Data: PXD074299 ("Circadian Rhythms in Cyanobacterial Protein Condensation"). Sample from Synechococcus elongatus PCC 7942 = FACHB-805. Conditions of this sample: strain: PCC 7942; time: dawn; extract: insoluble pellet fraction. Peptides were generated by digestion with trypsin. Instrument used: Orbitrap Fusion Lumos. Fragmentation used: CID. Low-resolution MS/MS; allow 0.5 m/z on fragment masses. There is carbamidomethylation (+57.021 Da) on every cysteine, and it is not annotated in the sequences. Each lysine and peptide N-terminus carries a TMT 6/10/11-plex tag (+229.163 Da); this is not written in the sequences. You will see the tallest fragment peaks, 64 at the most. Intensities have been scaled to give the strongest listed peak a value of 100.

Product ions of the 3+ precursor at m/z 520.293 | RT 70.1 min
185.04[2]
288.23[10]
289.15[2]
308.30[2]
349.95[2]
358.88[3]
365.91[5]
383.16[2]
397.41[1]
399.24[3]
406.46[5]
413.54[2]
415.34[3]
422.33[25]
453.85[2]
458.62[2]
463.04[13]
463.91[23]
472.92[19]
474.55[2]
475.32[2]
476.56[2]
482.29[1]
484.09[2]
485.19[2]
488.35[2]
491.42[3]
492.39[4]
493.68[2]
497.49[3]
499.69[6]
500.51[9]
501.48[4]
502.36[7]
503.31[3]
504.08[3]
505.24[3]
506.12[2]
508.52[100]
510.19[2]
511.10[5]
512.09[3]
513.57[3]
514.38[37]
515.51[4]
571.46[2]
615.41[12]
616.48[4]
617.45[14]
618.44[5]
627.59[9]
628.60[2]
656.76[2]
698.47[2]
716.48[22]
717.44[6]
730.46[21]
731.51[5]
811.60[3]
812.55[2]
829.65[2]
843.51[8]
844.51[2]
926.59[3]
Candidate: SNADLLTTPELR
Confidence in the match: 99%
Mods: only the fixed ones; Molecular formula: C64[13C]4H116N17[15N]O23; Explained intensity: 56%; Observed mass: 1557.857 Da; Order taken from the database: S1-A3, P9-E10, L11-R12
Assigned peaks: y2 = 288.23, y6++ = 358.88, y3-H2O = 399.24, y7++ = 415.34, b6++ = 422.33, y8-H2O++ = 463.04, b7-H2O++ = 463.91, b7++ = 472.92, b3 = 502.36, b3 iso1 = 503.31, y4 = 514.38, y4 iso1 = 515.51, y5 = 615.41, y5 iso1 = 616.48, b4 = 617.45, b4 iso1 = 618.44, b10-H2O++ = 627.59, y6 = 716.48, y6 iso1 = 717.44, b5 = 730.46, b5 iso1 = 731.51, b6 = 843.51, b6 iso1 = 844.51, b7-H2O = 926.59